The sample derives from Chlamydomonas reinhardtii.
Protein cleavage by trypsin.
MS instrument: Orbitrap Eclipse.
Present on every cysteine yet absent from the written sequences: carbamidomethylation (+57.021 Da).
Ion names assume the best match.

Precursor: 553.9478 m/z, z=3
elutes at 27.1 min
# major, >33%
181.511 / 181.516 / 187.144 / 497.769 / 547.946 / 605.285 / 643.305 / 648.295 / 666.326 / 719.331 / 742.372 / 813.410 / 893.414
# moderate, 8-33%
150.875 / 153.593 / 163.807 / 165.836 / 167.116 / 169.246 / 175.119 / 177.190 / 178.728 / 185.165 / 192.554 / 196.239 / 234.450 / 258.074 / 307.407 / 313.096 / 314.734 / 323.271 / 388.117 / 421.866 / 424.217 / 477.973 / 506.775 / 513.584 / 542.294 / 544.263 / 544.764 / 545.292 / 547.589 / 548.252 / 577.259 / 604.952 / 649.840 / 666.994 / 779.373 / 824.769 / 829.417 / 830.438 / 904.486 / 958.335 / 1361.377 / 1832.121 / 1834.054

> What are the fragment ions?
ion	m/z
y1	175.119
y8^2	424.217
b9-H2O^2	497.769
b9^2	506.775
b10^2	542.294
precursor-H2O^3	547.946
y5	577.259
b5	643.305
y6	648.295
y7	719.331
b6	742.372
b7	813.410
y8-H2O	829.417

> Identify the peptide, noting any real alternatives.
{"LREDEVAKAAETGDR": 0.99}

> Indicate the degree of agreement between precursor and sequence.
Calculated m/z 553.9481 implies an error of -0.5 ppm.

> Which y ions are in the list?
y1, y5, y6, y7 and y8.

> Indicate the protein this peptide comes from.
Uncharacterized protein (CHLRE_06g296500v5, A8IPD5), residues 442 to 456.

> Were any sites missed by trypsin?
missed=2; after R2 and K8.